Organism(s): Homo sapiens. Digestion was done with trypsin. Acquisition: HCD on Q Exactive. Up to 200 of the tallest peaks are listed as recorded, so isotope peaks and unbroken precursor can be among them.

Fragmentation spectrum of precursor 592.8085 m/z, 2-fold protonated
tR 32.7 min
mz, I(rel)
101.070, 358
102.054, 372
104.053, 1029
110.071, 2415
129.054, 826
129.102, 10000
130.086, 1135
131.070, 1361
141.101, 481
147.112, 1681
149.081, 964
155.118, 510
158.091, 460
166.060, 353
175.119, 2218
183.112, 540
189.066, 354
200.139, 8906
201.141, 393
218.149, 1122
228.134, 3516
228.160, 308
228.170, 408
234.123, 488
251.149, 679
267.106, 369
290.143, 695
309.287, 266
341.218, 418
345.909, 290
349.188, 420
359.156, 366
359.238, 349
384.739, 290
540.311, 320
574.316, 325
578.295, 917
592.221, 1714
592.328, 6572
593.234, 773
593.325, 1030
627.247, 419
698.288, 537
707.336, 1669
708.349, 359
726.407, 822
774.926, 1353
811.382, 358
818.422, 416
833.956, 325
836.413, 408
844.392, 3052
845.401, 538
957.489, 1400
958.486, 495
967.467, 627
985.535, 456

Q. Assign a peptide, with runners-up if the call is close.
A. NIIHETQMAK
Confidence: 0.99
Runners-up: nothing close

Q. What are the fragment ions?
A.
mz,ion
147.112,y1
218.149,y2
349.188,y3
578.295,y5
707.336,y6
844.392,y7
957.489,y8
228.134,b2
341.218,b3
836.413,b7
967.467,b8
129.102,y1-H2O
130.086,y1-NH3
818.422,b7-H2O
200.139,a2
251.149,int IH
267.106,int HE
359.156,int ETQ
101.070,immonium Q
102.054,immonium E
104.053,immonium M
110.071,immonium H
201.141,a2 13C
845.401,y7 13C
958.486,y8 13C